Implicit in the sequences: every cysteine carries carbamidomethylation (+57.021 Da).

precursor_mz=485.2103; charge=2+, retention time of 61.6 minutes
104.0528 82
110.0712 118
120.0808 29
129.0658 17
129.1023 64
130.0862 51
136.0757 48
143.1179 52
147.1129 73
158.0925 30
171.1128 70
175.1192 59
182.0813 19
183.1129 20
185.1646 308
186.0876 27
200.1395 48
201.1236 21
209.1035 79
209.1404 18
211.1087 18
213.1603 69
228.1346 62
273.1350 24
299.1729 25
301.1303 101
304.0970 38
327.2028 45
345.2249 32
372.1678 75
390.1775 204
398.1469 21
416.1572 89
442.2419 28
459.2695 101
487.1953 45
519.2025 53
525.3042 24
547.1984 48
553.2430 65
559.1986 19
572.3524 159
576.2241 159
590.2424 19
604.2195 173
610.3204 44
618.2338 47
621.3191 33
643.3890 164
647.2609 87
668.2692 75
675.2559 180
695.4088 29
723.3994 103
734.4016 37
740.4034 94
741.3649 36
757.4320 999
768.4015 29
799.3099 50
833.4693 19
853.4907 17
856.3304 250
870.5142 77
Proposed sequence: LGMDYHAY (confidence 99%)
Molecular formula: C44H60N10O13S
Bonds covered: 6 of 7
Order not fixed by the main ion series: H6-A7
Fragment matches:
182.0813 → y1+
390.1775 → y3+
553.2430 → y4+
668.2692 → y5+
799.3099 → y6+
856.3304 → y7+
171.1128 → b2+
372.1678 → y3-H2O+
143.1179 → a2+
104.0528 → imm. M
110.0712 → imm. H
136.0757 → imm. Y
Another precursor seems to contribute: VINALNGLR (2+), giving y1+ 175.1192, b2+ 213.1603, b3+ 327.2028, y3+ 345.2249, y4+ 459.2695, y5+ 572.3524, y6+ 643.3890, y7+ 757.4320, y8+ 870.5142

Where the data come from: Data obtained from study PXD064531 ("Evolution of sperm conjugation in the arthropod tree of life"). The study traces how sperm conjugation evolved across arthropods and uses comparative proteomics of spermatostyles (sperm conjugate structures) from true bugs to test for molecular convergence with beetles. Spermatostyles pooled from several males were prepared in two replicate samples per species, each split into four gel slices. Sample conditions: organism: Cuerna striata; material: spermatostyles (pooled from several males); extract: SDS-PAGE gel slice, in-gel tryptic digest; fraction: gel slice 3. Peptides were produced with trypsin as the protease. Instrument used: Orbitrap Fusion Lumos.